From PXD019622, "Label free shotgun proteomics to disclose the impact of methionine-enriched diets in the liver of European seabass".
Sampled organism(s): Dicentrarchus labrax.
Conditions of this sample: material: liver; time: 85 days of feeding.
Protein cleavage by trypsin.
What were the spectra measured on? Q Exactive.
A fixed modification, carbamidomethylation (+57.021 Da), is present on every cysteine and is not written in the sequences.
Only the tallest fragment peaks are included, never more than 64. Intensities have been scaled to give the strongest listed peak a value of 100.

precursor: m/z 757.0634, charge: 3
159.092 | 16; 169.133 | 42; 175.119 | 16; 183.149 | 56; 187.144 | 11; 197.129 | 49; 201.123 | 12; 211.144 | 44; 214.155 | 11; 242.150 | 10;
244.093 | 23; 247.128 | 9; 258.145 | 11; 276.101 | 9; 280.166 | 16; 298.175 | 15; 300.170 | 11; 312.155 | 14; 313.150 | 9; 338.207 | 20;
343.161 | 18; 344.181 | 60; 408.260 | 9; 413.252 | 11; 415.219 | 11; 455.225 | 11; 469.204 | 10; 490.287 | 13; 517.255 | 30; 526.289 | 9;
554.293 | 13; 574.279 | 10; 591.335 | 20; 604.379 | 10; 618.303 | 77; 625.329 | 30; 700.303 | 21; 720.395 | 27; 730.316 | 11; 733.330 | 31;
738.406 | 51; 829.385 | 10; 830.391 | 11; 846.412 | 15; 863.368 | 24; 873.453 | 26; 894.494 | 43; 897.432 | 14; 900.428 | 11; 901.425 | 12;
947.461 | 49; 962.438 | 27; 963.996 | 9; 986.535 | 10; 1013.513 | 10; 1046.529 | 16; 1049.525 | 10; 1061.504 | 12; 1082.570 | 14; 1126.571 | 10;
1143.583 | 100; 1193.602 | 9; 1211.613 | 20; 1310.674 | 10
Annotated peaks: 175.119 is y1, 517.255 is y4, 618.303 is y5, 733.330 is y6, 846.412 is y7, 947.461 is y8, 1046.529 is y9, 1143.583 is y10, 276.101 is b3, 730.316 is b9, 829.385 is b10, 900.428 is b11, 1013.513 is b12, 1082.570 is y22-H2O(2+), 242.150 is internal AAV, 280.166 is internal PVT-H2O, 298.175 is internal PVT, 313.150 is internal PSGA, 455.225 is internal PSGAAA, 526.289 is internal PVTLD, 901.425 is b11 isotope
Candidates, best first:
1. SGMPSGAAAVAILPVTLDTPMNR: 99%
Monoisotopic mass: 2268.1606 Da
Matched intensity: 35%
Backbone bonds with an ion: 13 of 22
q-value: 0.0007
Specificity: one end was not made by the enzyme